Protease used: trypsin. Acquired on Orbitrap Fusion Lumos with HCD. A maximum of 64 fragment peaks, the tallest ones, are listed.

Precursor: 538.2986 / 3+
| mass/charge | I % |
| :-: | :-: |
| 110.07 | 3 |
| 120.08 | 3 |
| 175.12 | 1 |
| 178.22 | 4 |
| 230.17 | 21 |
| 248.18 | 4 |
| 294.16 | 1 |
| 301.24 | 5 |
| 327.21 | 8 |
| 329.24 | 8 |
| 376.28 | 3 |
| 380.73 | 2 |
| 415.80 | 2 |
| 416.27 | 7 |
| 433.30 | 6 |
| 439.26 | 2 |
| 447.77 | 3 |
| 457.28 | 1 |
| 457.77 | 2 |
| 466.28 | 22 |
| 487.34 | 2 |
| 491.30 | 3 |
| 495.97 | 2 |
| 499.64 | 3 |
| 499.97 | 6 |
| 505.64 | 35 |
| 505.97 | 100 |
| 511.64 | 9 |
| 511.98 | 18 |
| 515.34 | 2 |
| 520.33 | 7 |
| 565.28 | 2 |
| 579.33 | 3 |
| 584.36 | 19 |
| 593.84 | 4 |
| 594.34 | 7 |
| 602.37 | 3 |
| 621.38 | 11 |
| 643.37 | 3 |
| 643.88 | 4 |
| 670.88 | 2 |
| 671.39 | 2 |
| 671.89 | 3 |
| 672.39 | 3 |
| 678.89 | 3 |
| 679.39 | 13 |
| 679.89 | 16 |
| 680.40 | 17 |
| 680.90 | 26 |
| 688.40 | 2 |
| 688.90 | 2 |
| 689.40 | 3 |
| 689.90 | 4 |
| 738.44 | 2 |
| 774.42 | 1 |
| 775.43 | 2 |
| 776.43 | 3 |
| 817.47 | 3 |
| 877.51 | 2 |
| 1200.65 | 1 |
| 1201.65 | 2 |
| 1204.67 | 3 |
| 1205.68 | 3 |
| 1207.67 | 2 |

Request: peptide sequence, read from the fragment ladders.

The 3+ precursor at m/z 538.2986 corresponds to a neutral mass of 1611.874 Da.

For the y series, read from the C-terminus and start from water plus a proton (19.018):
y1 376.28: +357.26 = K(+229.16)
y2 433.30: +57.02 = G
y3 520.33: +87.03 = S
y4 621.38: +101.05 = T
From: last y ion; to: whole peptide (MH+); difference: 991.50 = a stretch that the mass alone does not identify

b series from the N-terminal end, starting value H+ (1.007):
b1 329.24: +328.23 = V with the terminal +229.16
b2 416.27: +87.03 = S
b3 515.34: +99.07 = V

b 515.34 plus y 621.38 differs from the neutral mass plus two protons by 477.17 = a stretch that the mass alone does not identify

Partial sequence: [TMT6plex]-VSV<gap 477.17>TSGK[TMT6plex].

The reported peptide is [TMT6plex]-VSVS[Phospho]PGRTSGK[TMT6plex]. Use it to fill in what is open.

S[Phospho]PGR accounts for the 477.17 gap (calc. 477.174).
The peptide's calculated mass is 1611.875 Da.

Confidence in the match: 0.99
Fragment assignments: 505.64 precursor-H3PO4³⁺; 466.28 y7²⁺; 230.17 cleaved tag; 584.36 b4-H3PO4; 621.38 y4; 329.24 b1; 416.27 b2; 520.33 y3; 433.30 y2; 301.24 a1; 593.84 y10-H3PO4²⁺; 376.28 y1; 817.47 y6-NH3; 447.77 b7-H3PO4²⁺; 515.34 b3; 457.77 y7-NH3²⁺; 380.73 y5-NH3²⁺; 487.34 a3; 738.44 b6-H3PO4; 457.28 y7-H2O²⁺